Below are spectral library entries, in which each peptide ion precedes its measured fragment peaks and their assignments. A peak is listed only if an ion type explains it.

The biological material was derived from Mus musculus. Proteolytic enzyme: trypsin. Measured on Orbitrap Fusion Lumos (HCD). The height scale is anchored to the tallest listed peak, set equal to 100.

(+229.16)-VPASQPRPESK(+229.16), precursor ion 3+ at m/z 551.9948
169.097 | 1 [internal PA]
230.170 | 36 [whole tag]
256.129 | 1 [internal PAS]
301.244 | 22 [a1]
329.239 | 28 [b1]
345.206 | 3 [y4++]
376.276 | 2 [y1]
384.188 | 2 [internal PASQ]
463.269 | 2 [y6-NH3++]
463.308 | 8 [y2]
471.783 | 4 [y6++]
483.291 | 5 [b7++]
497.329 | 5 [b3]
545.992 | 1 [precursor-H2O+++]
566.351 | 3 [b4-H2O]
579.328 | 1 [y8++]
584.361 | 6 [b4]
592.351 | 2 [y3]
596.339 | 2 [b9++]
614.847 | 3 [y9++]
637.342 | 3 [internal PASQPR]
654.367 | 2 [y10-H2O++]
654.861 | 5 [y10-NH3++]
663.373 | 100 [y10++]
671.394 | 1 [y4-H2O]
684.424 | 3 [a5]
689.404 | 31 [y4]
694.409 | 2 [b5-H2O]
712.420 | 9 [b5]
828.478 | 2 [y5-NH3]
925.531 | 8 [y6-NH3]
942.557 | 2 [y6]
948.547 | 1 [b7-NH3]
1325.738 | 3 [y10]
Confidence: 99%

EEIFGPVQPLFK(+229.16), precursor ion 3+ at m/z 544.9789
120.081 | 30 [imm. F]
155.081 | 15 [internal GP]
169.134 | 27 [internal PV-CO]
183.149 | 30 [internal PL-CO]
197.129 | 8 [internal PV]
205.097 | 3 [internal FG]
211.144 | 10 [internal PL]
230.170 | 22 [whole tag]
231.097 | 16 [a2]
241.082 | 9 [b2-H2O]
254.150 | 8 [internal GPV]
259.093 | 29 [b2]
302.150 | 6 [internal FGP]
318.181 | 2 [internal IFG]
325.187 | 11 [internal PVQ]
354.166 | 11 [b3-H2O]
367.245 | 2 [y4++]
372.177 | 8 [b3]
376.276 | 54 [y1]
382.209 | 5 [internal GPVQ]
401.219 | 4 [internal FGPV]
501.235 | 7 [b4-H2O]
523.344 | 100 [y2]
548.272 | 6 [a5]
558.256 | 6 [b5-H2O]
576.266 | 13 [b5]
636.428 | 32 [y3]
733.481 | 85 [y4]
844.513 | 10 [y5-NH3]
Confidence: 99%

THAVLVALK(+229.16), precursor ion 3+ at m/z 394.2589
143.118 | 3 [internal AV-CO]
171.113 | 2 [internal AV]
181.108 | 1 [internal HA-CO]
185.165 | 2 [internal VL-CO]
209.103 | 7 [internal HA]
211.119 | 3 [a2]
213.159 | 1 [internal VL]
221.103 | 2 [b2-H2O]
230.170 | 27 [whole tag]
239.114 | 46 [b2]
245.181 | 3 [y2++]
284.196 | 1 [internal AVL]
292.140 | 7 [b3-H2O]
308.172 | 5 [internal HAV]
310.151 | 81 [b3]
359.249 | 3 [y1-NH3]
376.275 | 100 [y1]
381.224 | 10 [a4]
391.209 | 3 [b4-H2O]
409.219 | 47 [b4]
421.255 | 3 [internal HAVL]
489.359 | 42 [y2]
494.308 | 7 [a5]
504.292 | 5 [b5-H2O]
522.303 | 24 [b5]
560.396 | 26 [y3]
593.375 | 2 [a6]
603.359 | 2 [b6-H2O]
621.371 | 4 [b6]
Confidence: 99%